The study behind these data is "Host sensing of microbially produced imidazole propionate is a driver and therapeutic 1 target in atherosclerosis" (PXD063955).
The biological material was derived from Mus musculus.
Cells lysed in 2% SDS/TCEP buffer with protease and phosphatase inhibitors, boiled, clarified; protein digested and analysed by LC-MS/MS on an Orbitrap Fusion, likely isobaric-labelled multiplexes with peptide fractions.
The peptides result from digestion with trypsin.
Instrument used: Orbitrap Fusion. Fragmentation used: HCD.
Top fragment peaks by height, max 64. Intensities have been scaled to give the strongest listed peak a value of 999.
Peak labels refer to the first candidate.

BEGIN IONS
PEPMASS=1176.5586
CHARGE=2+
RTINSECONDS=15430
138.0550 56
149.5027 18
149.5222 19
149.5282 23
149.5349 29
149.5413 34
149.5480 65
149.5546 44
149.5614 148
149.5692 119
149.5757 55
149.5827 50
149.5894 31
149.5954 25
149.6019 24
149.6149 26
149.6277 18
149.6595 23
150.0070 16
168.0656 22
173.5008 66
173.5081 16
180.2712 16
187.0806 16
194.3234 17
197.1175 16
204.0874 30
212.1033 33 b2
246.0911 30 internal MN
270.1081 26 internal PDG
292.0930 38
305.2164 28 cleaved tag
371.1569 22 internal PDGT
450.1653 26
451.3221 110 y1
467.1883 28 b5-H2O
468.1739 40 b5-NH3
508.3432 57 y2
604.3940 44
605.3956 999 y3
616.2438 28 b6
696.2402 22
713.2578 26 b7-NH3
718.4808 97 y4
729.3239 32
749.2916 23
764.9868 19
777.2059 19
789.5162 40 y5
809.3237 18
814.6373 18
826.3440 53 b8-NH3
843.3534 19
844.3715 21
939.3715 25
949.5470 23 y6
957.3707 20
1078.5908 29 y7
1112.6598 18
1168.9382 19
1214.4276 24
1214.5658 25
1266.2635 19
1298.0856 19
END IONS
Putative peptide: NPDGTMNLMNWEC(cam)AIPGK(tmtpro) (0.99)
PTMs: carbamidomethylation on C13 and a TMTpro tag on K18
Chemical formula: C94[13C]7H159N25[15N]2O31S3
Monoisotopic mass: 2351.1033 Da
Mass error: -0.3 ppm
Explained intensity: 53%
Bonds covered: 9 of 17
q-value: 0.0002
Organism: Mus musculus
Measured neutral mass: 2351.103 Da
Order taken from the database: N1-P2, D3-M6, N7-W11